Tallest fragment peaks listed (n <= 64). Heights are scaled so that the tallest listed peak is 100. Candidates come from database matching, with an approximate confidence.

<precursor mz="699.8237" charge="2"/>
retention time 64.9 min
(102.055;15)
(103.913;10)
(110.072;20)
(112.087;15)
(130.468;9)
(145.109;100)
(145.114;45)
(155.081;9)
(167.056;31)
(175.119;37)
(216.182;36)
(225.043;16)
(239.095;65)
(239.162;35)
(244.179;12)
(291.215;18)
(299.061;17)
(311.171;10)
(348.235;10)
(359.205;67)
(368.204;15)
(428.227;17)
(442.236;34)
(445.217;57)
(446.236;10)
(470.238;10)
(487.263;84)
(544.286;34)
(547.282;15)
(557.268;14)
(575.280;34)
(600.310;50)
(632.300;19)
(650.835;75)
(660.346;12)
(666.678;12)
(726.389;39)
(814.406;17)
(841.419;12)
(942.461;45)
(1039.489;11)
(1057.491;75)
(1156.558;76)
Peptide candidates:
* (itraq4)-DVQGS(ph)LDLDGR, probability 0.60
* (itraq4)-VDQGS(ph)LDLDGR, probability 0.40
Measured neutral mass: 1397.633 Da
Fragment annotation (first sequence):
175.119	y1+
575.280	y5+
359.205	b2+
487.263	b3+
544.286	b4+
557.268	y5-H2O+
814.406	y8-H3PO4+
942.461	y9-H3PO4+
470.238	b3-NH3+
726.389	b6-H3PO4+
841.419	b7-H3PO4+
650.835	precursor-H3PO4++
112.087	R-NH3 immonium
145.109	whole tag

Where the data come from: The sample was obtained from Mus musculus. Conditions of this sample: material: primary astrocytes; extract: singly phosphorylated peptides; fraction: 2. Proteolysis: trypsin. Instrument used: Q Exactive.